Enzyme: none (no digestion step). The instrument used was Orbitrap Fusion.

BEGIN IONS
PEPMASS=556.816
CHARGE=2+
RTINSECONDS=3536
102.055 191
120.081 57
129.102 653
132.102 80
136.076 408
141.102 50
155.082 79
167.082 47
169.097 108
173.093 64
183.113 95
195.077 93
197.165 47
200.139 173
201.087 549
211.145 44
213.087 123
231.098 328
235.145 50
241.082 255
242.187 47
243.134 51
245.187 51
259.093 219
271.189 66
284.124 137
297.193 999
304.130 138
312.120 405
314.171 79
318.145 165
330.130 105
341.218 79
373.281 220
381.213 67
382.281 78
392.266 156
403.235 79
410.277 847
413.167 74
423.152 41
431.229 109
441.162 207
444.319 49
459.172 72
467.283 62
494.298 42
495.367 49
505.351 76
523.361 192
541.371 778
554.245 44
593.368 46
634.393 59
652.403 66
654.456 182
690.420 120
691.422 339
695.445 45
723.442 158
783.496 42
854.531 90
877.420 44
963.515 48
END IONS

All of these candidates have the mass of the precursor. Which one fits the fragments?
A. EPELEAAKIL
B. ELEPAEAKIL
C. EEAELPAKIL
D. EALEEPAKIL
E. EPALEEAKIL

Answer: C (EEAELPAKIL). Ion types: b and y; matched: 4 for A, 5 for B, 12 for C, 8 for D and 4 for E.

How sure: very high
Annotation: a1 at 102.055; y1 at 132.102; a2 at 231.098; b2-H2O at 241.082; y2 at 245.187; b2 at 259.093; y5^2 at 271.189; int(PAK) at 297.193; b3-H2O at 312.120; int(AEL) at 314.171; b3 at 330.130; y3 at 373.281; int(LPAK) at 410.277; b4-H2O at 441.162; y4 at 444.319; b4 at 459.172; y5 at 541.371; b5-H2O at 554.245; y6 at 654.456; y7 at 783.496; y8 at 854.531; b9-H2O at 963.515